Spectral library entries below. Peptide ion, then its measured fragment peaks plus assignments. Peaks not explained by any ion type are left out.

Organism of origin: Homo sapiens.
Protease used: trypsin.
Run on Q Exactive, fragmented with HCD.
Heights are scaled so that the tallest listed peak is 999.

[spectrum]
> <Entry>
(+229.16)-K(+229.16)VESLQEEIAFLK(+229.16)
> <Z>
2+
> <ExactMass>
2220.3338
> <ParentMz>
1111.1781
m/z,интенсивность,отнесение
120.081,104,F immonium
230.171,999,intact tag
376.276,624,y1+
489.360,198,y2+
587.430,308,b1+
636.429,229,y3+
686.503,73,b2+
701.406,229,b8++
707.468,187,y4+
757.950,155,b9++
793.467,158,b10++
815.545,138,b3+
820.557,92,y5+
902.572,88,b4+
1015.658,87,b5+
1102.155,77,precursor-H2O++
1102.661,175,precursor-NH3++
1143.715,94,b6+
1272.751,94,b7+
1401.809,249,b8+
1406.801,85,y10+
1514.889,159,b9+
1585.930,155,b10+
1732.972,88,b11+
Conf.: 99%